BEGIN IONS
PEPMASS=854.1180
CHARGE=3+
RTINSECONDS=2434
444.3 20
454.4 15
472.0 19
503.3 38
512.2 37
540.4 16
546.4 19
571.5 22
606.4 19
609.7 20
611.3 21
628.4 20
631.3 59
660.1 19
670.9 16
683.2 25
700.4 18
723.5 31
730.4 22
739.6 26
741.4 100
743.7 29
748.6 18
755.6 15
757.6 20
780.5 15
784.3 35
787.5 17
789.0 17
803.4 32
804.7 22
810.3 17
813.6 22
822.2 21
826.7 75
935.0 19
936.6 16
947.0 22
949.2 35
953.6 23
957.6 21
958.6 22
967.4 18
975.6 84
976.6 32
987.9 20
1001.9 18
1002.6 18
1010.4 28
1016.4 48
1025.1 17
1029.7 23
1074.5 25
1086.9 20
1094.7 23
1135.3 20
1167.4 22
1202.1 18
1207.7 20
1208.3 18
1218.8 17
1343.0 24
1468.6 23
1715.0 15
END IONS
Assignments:
503.3	y4
631.3	y5 +Q
1074.5	y9
1218.8	y11 +GS
804.7	y14++ +FLE
947.0	y17++ +ATI
1025.1	y19++ +VG
1167.4	y22++ +ANV
512.2	b5
611.3	b6 +V
739.6	b8 +GA
953.6	b10 +TI
700.4	b14++
1715.0	b17 +SVE
1029.7	b20++ +SQQ
1086.9	b21++ +D
1207.7	b23++ +LQ
741.4	y6-H2O
784.3	b16-H2O++
975.6	y8 or y18++
Best candidate: VQANVVGATIFLEGSVESQQDLQK (very high, 99%)
Mods: none
Calculated monoisotopic mass: 2559.3180 Da
Explained intensity: 39%
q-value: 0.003
Source protein: Protein transporter, outer bacterial membrane secretin (Secretin) family (MXAN_3106, Q1D7R4)
Precursor neutral mass: 2559.332 Da
Peptide ends: one end was not made by the enzyme
Order not fixed by the main ion series: V1-Q2, A3-V5, T9-I10, F11-E13, V16-E17, S18-Q19, L22-Q23

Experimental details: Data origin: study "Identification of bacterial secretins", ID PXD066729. The sample: organism: Myxococcus xanthus; strain: DK1622; material: cell envelope. Cleavage enzyme: trypsin. Spectra were acquired by CID fragmentation; the instrument was LTQ Orbitrap Elite. Fragment tolerance: 0.5 m/z.